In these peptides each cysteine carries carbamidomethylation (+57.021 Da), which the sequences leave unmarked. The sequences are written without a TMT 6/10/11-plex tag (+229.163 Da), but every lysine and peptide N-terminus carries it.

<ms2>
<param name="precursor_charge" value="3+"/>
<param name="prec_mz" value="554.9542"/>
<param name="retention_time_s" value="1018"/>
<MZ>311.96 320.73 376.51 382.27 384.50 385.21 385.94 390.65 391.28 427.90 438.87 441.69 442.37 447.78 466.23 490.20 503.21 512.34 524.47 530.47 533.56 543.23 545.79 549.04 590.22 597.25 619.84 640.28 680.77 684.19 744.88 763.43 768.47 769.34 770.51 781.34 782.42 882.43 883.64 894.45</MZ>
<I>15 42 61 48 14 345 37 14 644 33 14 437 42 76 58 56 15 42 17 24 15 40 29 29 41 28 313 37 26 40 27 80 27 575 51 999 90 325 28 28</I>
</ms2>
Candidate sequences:
1) PNAQELPSMYQR | high
Mods: only the fixed ones; Calculated monoisotopic mass: 1661.8398 Da; Precursor error: +0.6 ppm; Intensity explained: 81%; Bond coverage: 8 of 11; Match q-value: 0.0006; Protein match: Prohibitin-2 (Phb2, O35129); Organism: Mus musculus; Residues whose order the peaks leave open: P1-Q4
Marked peaks:
y3 466.23
y4 597.25
y5 684.19
y6 781.34
y6^2 391.28
y7 894.45
y7^2 447.78
b4 640.28
b5 769.34
b5^2 385.21
b6 882.43
b6^2 441.69
b7^2 490.20
b10^2 680.77
b11^2 744.88
y6-H2O 763.43
b9-H2O^2 590.22
b5+i 770.51
y6+i 782.42

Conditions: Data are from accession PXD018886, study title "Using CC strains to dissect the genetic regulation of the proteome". In terms of species, the sample is from Mus musculus. The sample: material: liver; strain: Collaborative Cross inbred strains (mixed); mixed: 10 Collaborative Cross mice of both sexes plus pooled reference channel. The peptides result from digestion with trypsin. Spectra were recorded on Orbitrap Fusion Lumos using CID fragmentation. Fragment tolerance: 0.5 m/z.